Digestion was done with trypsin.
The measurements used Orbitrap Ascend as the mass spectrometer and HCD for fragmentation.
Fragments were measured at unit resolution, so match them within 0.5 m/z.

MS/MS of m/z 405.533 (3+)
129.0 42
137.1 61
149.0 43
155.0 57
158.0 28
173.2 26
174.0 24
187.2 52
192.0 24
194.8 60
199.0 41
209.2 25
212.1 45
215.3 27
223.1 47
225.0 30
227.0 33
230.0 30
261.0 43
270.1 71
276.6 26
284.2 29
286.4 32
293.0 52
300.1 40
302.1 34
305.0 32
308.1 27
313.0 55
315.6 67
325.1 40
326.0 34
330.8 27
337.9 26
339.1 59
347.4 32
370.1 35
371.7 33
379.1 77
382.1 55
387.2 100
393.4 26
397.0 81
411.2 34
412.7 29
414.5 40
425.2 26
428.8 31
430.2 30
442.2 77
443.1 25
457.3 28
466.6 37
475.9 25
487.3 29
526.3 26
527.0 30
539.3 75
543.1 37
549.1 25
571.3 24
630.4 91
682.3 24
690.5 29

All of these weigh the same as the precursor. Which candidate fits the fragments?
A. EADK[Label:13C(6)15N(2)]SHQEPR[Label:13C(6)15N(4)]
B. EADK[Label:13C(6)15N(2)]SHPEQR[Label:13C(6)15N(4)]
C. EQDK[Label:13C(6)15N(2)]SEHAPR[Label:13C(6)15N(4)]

(B)
How many b and y ions match? 7 for A, 9 for B and 1 for C.

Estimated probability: 0.95
Fragment matches: y2 at 313.0, y3 at 442.2, y4 at 539.3, y6++ at 382.1, b7++ at 387.2, y3-NH3 at 425.2, a2 at 173.2, y3 isotope at 443.1